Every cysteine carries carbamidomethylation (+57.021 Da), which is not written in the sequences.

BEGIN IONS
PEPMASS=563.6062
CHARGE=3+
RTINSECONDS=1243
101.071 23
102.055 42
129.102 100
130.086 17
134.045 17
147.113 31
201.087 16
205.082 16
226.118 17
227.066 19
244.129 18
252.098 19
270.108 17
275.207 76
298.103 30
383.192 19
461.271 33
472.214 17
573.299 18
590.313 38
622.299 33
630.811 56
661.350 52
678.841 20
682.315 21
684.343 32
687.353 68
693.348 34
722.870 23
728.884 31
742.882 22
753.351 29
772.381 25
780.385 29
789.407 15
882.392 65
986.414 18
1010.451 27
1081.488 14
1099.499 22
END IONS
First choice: EN(+0.98)AIDRAEQAEADKK
Posterior probability: 50%
Lower-ranked matches: EN(+0.98)ALDRAEQAEADKK [50%]
Leucine and isoleucine cannot be told apart here.
Labelled peaks (best match): y1 147.11, y2 275.21, y4 461.27, y5 590.31, y6 661.35, y7 789.41, y10++ 573.30, y11++ 630.81, y12++ 687.35, y13++ 722.87, y14++ 780.39, b10 1099.50, y1-H2O 129.10, y1-NH3 130.09, y7-NH3 772.38, y11-NH3++ 622.30, y12-NH3++ 678.84, b2-H2O 227.07, b3-H2O 298.10, b6-H2O 682.32, b7-H2O 753.35, b8-H2O 882.39, b9-H2O 1010.45, b10-H2O 1081.49, a1 102.06, internal-AE 201.09, internal-DK 244.13, internal-DRAE 472.21, Imm-Q 101.07

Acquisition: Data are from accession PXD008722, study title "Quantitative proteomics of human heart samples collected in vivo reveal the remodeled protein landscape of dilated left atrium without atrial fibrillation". Sample origin: Homo sapiens. Experimental condition: material: right atrium biopsy; clinical group: mitral valve regurgitation; fraction: 4. Protease for the digest: trypsin. The spectra come from Q Exactive, and fragmentation was by HCD.